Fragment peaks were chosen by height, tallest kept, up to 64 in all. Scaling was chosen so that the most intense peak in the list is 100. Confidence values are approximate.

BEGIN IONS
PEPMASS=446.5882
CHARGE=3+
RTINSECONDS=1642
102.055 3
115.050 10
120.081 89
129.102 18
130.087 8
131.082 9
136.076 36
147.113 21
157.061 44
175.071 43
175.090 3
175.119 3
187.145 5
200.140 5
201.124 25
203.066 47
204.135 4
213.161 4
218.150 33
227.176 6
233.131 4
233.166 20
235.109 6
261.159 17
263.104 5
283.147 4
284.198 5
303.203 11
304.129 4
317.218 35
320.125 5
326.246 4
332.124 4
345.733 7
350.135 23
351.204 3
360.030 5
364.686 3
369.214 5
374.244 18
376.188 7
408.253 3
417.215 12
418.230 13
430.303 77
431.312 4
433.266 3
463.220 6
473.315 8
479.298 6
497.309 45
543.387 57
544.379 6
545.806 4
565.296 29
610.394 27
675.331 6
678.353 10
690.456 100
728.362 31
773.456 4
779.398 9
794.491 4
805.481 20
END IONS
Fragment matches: 147.113 -> y1; 303.203 -> y3; 418.230 -> y4; 565.296 -> y5; 728.362 -> y6; 364.686 -> y6++; 497.309 -> b5; 610.394 -> b6; 773.456 -> b7; 129.102 -> y1-H2O; 130.087 -> y1-NH3; 479.298 -> b5-H2O; 320.125 -> FDG internal; 369.214 -> PISA internal; 120.081 -> imm F; 136.076 -> imm Y
Candidate: KPISAIYFDGVK
Est. probability: 0.99
Mods: none
Chemical formula: C64H100N14O17
Monoisotopic mass: 1336.7391 Da
Precursor error: +2.7 ppm
Matched intensity: 32%
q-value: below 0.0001
From protein: DNA topoisomerase (ATP-hydrolyzing) (Celly_2984, F0RCR9)
Position in protein: 734-745
Species: Cellulophaga lytica
Measured neutral mass: 1336.743 Da
Residues whose order the peaks leave open: K1-A5, G10-V11
Further peaks fit a co-eluting peptide: SDFIIVAK (2+), giving 203.066 -> b2; 218.150 -> y2; 317.218 -> y3; 350.135 -> b3; 430.303 -> y4; 463.220 -> b4; 543.387 -> y5; 690.456 -> y6; 805.481 -> y7

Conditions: The study's record names Cellulophaga lytica and Pseudosulfitobacter pseudonitzschiae. Sample details: material: cells from agar colonies; medium: RMAR agar (1.2% agar). Digestion: trypsin. Recorded with HCD fragmentation (instrument: Orbitrap Exploris 480).